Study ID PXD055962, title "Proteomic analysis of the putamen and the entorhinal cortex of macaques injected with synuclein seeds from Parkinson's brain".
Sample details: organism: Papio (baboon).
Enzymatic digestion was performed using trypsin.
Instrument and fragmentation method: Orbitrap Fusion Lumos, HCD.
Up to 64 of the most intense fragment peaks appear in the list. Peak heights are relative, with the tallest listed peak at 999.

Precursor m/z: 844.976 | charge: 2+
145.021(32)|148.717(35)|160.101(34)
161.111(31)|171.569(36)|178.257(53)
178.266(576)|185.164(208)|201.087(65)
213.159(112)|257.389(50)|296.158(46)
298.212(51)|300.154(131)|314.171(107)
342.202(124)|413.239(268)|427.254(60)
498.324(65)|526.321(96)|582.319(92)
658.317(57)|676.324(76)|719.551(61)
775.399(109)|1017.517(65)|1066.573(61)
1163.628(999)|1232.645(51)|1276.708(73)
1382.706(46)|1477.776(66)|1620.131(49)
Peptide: LVEALPYNTSLVELK
Reliability: 0.90
Modified residues: none; Share of listed intensity explained: 63%; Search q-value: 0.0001; Protein: Tudor domain containing 7 (TDRD7, A0A096P138); Protein positions: 272-286; Precursor neutral mass: 1687.937 Da
Ion assignments: 185.164 = a2 | 201.087 = EA internal | 213.159 = b2 | 296.158 = EAL-H2O internal | 300.154 = VEA internal | 314.171 = EAL internal | 342.202 = b3 | 413.239 = b4 | 498.324 = a5 | 526.321 = b5 | 582.319 = y10++ | 676.324 = PYNTSL internal | 1066.573 = y9 | 1163.628 = y10 | 1276.708 = y11